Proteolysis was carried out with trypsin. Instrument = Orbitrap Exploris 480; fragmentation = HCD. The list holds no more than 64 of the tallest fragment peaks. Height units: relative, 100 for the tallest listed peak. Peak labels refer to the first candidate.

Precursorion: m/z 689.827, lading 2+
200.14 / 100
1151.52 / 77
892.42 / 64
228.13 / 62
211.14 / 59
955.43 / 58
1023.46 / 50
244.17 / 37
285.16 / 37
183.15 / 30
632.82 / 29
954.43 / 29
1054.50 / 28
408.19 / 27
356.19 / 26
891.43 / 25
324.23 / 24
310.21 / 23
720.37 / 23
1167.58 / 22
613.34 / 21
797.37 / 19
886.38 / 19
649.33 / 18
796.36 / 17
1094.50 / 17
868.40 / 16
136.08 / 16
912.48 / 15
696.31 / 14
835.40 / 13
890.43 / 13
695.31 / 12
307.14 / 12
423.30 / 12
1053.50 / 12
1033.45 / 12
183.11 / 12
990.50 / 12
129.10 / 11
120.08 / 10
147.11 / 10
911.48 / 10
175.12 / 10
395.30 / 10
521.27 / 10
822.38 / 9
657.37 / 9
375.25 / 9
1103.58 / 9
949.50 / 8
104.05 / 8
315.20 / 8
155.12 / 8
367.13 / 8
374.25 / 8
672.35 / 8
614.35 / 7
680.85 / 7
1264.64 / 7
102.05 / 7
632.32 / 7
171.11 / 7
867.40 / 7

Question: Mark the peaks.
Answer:
147.11 y1 +K
307.14 y2 +C[Carbamidomethyl]
408.19 y3 +T
521.27 y4 +I
649.33 y6 +GA
720.37 y7 +A
835.40 y8 +D
892.42 y9 +G
1023.46 y10 +M
1094.50 y11 +A
1151.52 y12 +G
228.13 b2 +NL
285.16 b3 +G
356.19 b4 +A
129.10 y1-H2O
954.43 b11-NH3
1054.50 b12-H2O
200.14 a2
171.11 int(LG)
104.05 imm(M)

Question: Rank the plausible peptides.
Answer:
- NLGAMGDAGAITC[Carbamidomethyl]K	99%
Probable co-eluting peptide: IPLVSATGSTAM[Oxidation]GR, 2+, precursor 688.87. Ions: y1 175.12, b2 211.14, b3 324.23, b4 423.30, y7 695.31, y8 796.36, y9 867.40, y11 1053.50